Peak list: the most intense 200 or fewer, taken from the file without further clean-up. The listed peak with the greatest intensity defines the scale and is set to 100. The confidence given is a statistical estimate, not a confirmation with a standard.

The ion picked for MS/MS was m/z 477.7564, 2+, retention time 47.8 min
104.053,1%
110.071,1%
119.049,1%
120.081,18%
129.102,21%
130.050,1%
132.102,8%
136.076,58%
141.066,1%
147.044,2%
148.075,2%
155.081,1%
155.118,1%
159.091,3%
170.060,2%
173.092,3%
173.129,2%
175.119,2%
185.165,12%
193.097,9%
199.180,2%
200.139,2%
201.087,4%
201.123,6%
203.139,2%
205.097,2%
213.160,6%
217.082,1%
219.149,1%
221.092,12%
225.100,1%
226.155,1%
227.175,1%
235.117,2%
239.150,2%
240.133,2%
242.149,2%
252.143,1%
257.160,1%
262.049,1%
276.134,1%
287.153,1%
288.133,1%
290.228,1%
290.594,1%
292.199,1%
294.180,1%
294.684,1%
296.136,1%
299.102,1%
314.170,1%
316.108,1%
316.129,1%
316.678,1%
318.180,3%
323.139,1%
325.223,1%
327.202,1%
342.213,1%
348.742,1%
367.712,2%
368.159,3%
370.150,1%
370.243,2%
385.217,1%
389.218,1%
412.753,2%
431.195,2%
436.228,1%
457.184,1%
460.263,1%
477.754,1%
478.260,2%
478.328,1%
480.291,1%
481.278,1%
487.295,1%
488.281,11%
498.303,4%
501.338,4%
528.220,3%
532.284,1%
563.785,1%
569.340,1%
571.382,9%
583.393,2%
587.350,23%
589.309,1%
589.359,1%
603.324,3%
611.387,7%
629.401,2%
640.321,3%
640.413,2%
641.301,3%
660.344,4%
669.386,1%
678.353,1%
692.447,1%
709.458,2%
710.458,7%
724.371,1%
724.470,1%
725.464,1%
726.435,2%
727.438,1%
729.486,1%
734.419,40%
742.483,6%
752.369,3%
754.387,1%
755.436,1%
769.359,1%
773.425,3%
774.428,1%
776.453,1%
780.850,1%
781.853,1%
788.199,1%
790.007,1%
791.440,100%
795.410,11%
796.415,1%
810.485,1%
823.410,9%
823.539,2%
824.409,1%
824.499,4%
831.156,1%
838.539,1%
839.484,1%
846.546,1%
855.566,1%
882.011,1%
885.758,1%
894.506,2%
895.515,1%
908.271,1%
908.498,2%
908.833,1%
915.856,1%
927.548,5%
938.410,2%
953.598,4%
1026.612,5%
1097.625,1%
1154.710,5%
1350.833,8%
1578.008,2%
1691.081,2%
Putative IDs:
  YGFVREAL 99%
Modified residues: none
Molecular formula: C45H67N11O12
Calculated monoisotopic mass: 953.4971 Da
Precursor error: +1.2 ppm
Explained intensity: 57%
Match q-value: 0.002
Protein: UBX domain-containing protein 6 (UBXN6, Q9BZV1)
Protein positions: 363-370
Taxon: Homo sapiens
Precursor neutral mass: 953.498 Da
Residues the ladder does not order: R5-E6
Assigned peaks: y1 (132.10); y2 (203.14); y4 (488.28); y5 (587.35); y5^2+ (294.18); y6 (734.42); y6^2+ (367.71); y7 (791.44); b2 (221.09); b3 (368.16); b6 (752.37); b7 (823.41); y3-H2O (314.17); y5-H2O (569.34); y7-H2O (773.43); a2 (193.10); a6 (724.37); a7 (795.41); precursor^2+ (477.75); int(EA-CO) (173.09); int(EA) (201.09); int(GF) (205.10); int(VRE) (385.22); int(GFVR) (460.26); int(FVRE) (532.28); immonium F (120.08); immonium Y (136.08); y7-H2O isotope (774.43); a7 isotope (796.42); b7 isotope (824.41)

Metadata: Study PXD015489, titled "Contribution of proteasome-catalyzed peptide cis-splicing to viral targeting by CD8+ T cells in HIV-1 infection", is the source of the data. The sample derives from Homo sapiens. Sample conditions: strain: C8166; material: T cell line cells; treatment: uninfected; extract: HLA class I-bound peptides (W6/32 immunoprecipitation). Prep note: protease digestion skipped. Instrument of acquisition: Orbitrap Fusion Lumos.